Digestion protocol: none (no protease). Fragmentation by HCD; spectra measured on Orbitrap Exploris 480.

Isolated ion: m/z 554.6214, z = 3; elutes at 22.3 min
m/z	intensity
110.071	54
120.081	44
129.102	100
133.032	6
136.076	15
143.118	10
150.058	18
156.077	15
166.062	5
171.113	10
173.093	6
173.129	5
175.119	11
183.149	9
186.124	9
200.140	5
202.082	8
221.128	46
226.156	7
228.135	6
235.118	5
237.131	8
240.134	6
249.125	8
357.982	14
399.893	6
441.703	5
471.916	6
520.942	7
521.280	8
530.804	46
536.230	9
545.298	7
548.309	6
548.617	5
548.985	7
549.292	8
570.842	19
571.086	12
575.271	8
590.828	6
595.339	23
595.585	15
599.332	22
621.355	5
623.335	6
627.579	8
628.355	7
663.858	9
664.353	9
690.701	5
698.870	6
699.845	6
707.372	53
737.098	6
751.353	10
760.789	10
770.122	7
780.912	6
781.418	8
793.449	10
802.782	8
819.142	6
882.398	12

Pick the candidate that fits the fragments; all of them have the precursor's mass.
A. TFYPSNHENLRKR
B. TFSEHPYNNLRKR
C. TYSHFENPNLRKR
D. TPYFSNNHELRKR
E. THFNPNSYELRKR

Which one? B, TFSEHPYNNLRKR. Matched b and y ions by option: 4 for A, 7 for B, 2 for C, 2 for D and 2 for E.

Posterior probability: 99%
Labelled peaks: 175.119: y1, 530.804: y8^2, 599.332: y9^2, 663.858: y10^2, 707.372: y11^2, 471.916: y11^3, 780.912: y12^2, 520.942: y12^3, 249.125: b2, 590.828: y9-17^2, 698.870: y11-17^2, 221.128: a2, 548.617: precursor-18^3, 110.071: immonium H, 120.081: immonium F, 136.076: immonium Y, 521.280: y12^3 iso1, 781.418: y12^2 iso1